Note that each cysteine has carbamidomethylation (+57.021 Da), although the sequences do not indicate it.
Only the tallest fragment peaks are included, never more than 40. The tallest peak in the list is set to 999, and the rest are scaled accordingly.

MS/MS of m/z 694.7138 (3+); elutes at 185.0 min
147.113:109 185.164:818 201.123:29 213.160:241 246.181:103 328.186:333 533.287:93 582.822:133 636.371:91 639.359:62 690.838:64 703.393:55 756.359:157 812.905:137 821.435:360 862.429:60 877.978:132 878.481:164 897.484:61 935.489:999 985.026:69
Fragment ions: 935.489 is y16²⁺, 185.164 is a2, 821.435 is y14²⁺, 328.186 is b3, 213.160 is b2, 878.481 is y15²⁺ isotope, 877.978 is y15²⁺, 147.113 is y1, 246.181 is y2, 533.287 is b10²⁺, 985.026 is y17²⁺, 862.429 is b15²⁺, 201.123 is LS internal
Call: LVDLSESAHIERELMLVK
How sure: fairly confident
Mods: none; Precursor mass error: +0.2 ppm; Stretches of unproven order: S5-I10, E11-M15

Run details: Species of origin: Pseudomonas putida KT2440. Sample conditions: strain: PaW85 (KT2440 isogenic); material: whole cells; genotype: rluA deletion; medium: M9 glucose + casamino acids; time: mid-log phase. Proteins were digested with trypsin. Acquisition was done on LTQ Orbitrap XL.